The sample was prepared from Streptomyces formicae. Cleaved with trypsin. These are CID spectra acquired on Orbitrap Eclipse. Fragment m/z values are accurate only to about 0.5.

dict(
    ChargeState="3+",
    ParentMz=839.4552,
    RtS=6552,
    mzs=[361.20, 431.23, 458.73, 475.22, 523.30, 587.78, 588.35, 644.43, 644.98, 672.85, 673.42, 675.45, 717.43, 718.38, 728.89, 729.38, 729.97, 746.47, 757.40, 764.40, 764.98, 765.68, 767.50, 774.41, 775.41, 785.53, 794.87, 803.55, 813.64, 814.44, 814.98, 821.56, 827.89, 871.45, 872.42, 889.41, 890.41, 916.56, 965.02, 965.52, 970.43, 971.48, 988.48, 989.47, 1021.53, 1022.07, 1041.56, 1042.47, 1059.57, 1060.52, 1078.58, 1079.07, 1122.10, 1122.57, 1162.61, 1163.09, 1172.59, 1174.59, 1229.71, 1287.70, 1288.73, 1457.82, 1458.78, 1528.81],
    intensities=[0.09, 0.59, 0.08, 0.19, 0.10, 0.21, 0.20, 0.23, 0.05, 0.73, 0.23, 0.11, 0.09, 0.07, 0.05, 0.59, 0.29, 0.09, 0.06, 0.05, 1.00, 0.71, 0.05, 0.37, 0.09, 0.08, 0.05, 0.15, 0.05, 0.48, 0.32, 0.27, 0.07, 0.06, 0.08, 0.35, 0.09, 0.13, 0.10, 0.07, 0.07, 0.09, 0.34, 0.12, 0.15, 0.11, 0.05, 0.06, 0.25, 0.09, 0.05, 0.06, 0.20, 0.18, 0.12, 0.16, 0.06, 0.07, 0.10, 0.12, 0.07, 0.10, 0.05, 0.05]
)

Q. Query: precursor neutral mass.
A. 2515.344 Da; that is (m/z − 1.00728) times 3.

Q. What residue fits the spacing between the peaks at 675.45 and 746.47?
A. The spacing of 71.02 matches alanine (A), whose residue mass is 71.04.

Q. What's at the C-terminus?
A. It is arginine (R).

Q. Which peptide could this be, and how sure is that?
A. (tmtpro)-EAAVAGLEELGLAVDGELNSVR (confident)

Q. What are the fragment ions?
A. 361.20 is y3; 458.73 is b7^2; 475.22 is y4; 523.30 is b8^2; 587.78 is b9^2; 588.35 is y5; 644.43 is b10^2; 672.85 is b11^2; 675.45 is b4; 717.43 is y6; 729.38 is b12^2; 746.47 is b5; 757.40 is y7-NH3; 764.98 is b13^2; 774.41 is y7; 775.41 is y7 iso1; 785.53 is b6-H2O; 803.55 is b6; 814.44 is b14^2; 871.45 is y8-H2O; 872.42 is y8-NH3; 889.41 is y8; 890.41 is y8 iso1; 916.56 is b7; 965.02 is b17^2; 970.43 is y9-H2O; 971.48 is y9-NH3 or y19^2; 988.48 is y9; 989.47 is y9 iso1; 1021.53 is b18^2; 1041.56 is y10-H2O; 1059.57 is y10; 1060.52 is y10 iso1; 1079.07 is b19^2; 1122.10 is b20^2; 1162.61 is b21-H2O^2; 1172.59 is y11; 1174.59 is b9; 1229.71 is y12; 1287.70 is b10; 1288.73 is b10 iso1; 1457.82 is b12; 1458.78 is b12 iso1; 1528.81 is b13